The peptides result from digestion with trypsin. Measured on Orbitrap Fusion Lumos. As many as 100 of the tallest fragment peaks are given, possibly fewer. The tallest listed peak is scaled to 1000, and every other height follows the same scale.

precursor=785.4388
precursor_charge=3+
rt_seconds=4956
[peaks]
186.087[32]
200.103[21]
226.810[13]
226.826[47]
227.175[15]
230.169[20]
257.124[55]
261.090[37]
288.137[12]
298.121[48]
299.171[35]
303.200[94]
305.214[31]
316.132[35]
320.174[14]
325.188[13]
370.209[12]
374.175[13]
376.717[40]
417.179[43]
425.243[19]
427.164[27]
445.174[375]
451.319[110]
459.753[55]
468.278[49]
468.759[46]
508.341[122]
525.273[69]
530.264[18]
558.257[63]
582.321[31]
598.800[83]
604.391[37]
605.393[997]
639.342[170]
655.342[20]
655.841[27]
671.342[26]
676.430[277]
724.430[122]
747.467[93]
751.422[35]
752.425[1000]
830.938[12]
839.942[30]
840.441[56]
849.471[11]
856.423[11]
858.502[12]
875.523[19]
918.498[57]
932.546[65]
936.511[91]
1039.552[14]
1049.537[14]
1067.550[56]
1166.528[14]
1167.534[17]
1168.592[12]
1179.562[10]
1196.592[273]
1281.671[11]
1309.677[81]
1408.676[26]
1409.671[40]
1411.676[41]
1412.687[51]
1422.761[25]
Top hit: [TMTpro]-YNGLPSMEILGQAAPGK[TMTpro] 99%
PTMs: a TMTpro tag on the N-terminus and a TMTpro tag on K17
Molecular formula: C93[13C]14H174N22[15N]4O30S
Mass error: -0.6 ppm
Observed mass: 2353.295 Da
Peak identities:
451.319 → y1
508.341 → y2
605.393 → y3
303.200 → y3 2+
676.430 → y4
747.467 → y5
875.523 → y6
932.546 → y7
468.278 → b1
582.321 → b2
639.342 → b3
752.425 → b4
849.471 → b5
936.511 → b6
1067.550 → b7
1196.592 → b8
1309.677 → b9
1422.761 → b10
918.498 → b6-H2O
1049.537 → b7-H2O
1179.562 → b8-NH3
724.430 → a4
1039.552 → a7
1168.592 → a8
186.087 → internal GQ
200.103 → internal QA
227.175 → internal IL
257.124 → internal GQA
261.090 → internal ME
298.121 → internal PSM-H2O
299.171 → internal LGQ
316.132 → internal PSM
370.209 → internal LGQA
374.175 → internal MEI
445.174 → internal PSME
558.257 → internal PSMEI
671.342 → internal PSMEIL
305.214 → intact tag